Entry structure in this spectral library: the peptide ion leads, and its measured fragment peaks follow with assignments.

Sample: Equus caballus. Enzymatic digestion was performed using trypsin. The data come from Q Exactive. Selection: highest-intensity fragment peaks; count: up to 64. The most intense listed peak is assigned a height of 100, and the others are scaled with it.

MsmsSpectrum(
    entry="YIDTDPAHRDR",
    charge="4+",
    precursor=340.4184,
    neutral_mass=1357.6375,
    peakList=[(110.072, 17, "imm(H)"), (112.088, 6, "imm(R-NH3)"), (113.071, 3), (115.087, 2), (116.071, 2), (119.050, 13), (126.055, 3), (129.066, 2), (129.103, 2), (136.076, 100, "imm(Y)"), (141.103, 9, "internal-PA-CO"), (144.066, 8), (147.044, 5), (153.066, 2), (158.093, 2, "y1-NH3"), (169.098, 3, "internal-PA"), (171.077, 6), (175.119, 34, "y1"), (181.109, 1, "internal-AH-CO"), (183.113, 2), (187.144, 4), (189.087, 7, "internal-DT-CO"), (199.072, 8, "internal-DT-H2O"), (201.124, 2, "internal-ID-CO"), (209.104, 4, "internal-AH"), (217.082, 7, "internal-DT"), (229.119, 3, "internal-ID"), (249.087, 3), (249.160, 30, "a2"), (251.137, 7, "y6+++"), (255.109, 2), (262.141, 3), (271.146, 2), (272.136, 2, "y2-H2O"), (273.119, 2, "y2-NH3"), (277.141, 2), (277.156, 7, "b2"), (283.644, 10, "y4-NH3++"), (290.146, 4, "y2"), (292.157, 13, "y4++"), (318.670, 2, "y5-H2O++"), (319.163, 4, "y5-NH3++"), (327.676, 23, "y5++"), (332.668, 3), (346.186, 2), (367.197, 6, "y6-H2O++"), (367.688, 10, "y6-NH3++"), (376.202, 64, "y6++"), (392.184, 4, "b3"), (406.188, 2), (409.195, 2, "internal-HRD"), (429.221, 4, "y3-NH3"), (433.716, 2, "y7++"), (462.257, 1, "internal-PAHR"), (480.232, 3, "internal-AHRD"), (484.240, 2, "y8++"), (505.302, 2), (523.274, 2), (541.755, 2, "y9++"), (566.280, 6, "y4-NH3"), (577.285, 8, "internal-PAHRD"), (594.312, 4), (595.294, 3), (637.318, 6, "y5-NH3")]
)
Confidence in the match: secure, 99%

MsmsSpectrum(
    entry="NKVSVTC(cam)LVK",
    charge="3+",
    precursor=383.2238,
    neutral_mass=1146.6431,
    peakList=[(101.072, 8), (110.072, 17), (116.017, 9), (119.082, 33), (120.081, 9), (129.103, 100, "y1-H2O"), (130.087, 62, "y1-NH3"), (133.044, 33, "imm(C(cam))"), (136.076, 11), (141.103, 6), (143.119, 7), (147.113, 86, "y1"), (153.066, 7), (153.102, 6), (159.113, 14, "internal-VS-CO"), (171.114, 7), (175.120, 13), (183.114, 7), (183.150, 7), (184.109, 8), (185.166, 16, "internal-LV-CO"), (187.109, 7, "internal-VS"), (187.145, 8), (198.124, 7), (209.093, 26), (210.161, 12), (213.161, 7, "internal-LV"), (225.135, 7, "b2-H2O"), (226.119, 27, "b2-NH3"), (227.050, 8), (228.171, 8, "y2-H2O"), (229.101, 6), (234.092, 7, "internal-TC(cam)-CO"), (238.156, 16), (243.146, 30, "b2"), (246.128, 65, "internal-C(cam)L-CO"), (246.182, 61, "y2"), (262.087, 58, "internal-TC(cam)"), (266.150, 6), (274.123, 45, "internal-C(cam)L"), (280.166, 12), (284.161, 29), (295.141, 6), (297.193, 9), (307.177, 13), (312.167, 9), (324.204, 21, "b3-H2O"), (325.189, 20, "b3-NH3"), (330.179, 10), (342.215, 24, "b3"), (343.199, 12), (359.267, 27, "y3"), (373.192, 13, "internal-C(cam)LV"), (375.171, 36, "internal-TC(cam)L"), (394.210, 16), (396.262, 8), (411.237, 28, "b4-H2O"), (412.218, 8, "b4-NH3"), (424.257, 5), (429.247, 51, "b4"), (510.305, 8, "b5-H2O"), (519.298, 42, "y4"), (528.316, 16, "b5"), (620.346, 38, "y5")]
)
Confidence in the match: secure, 99%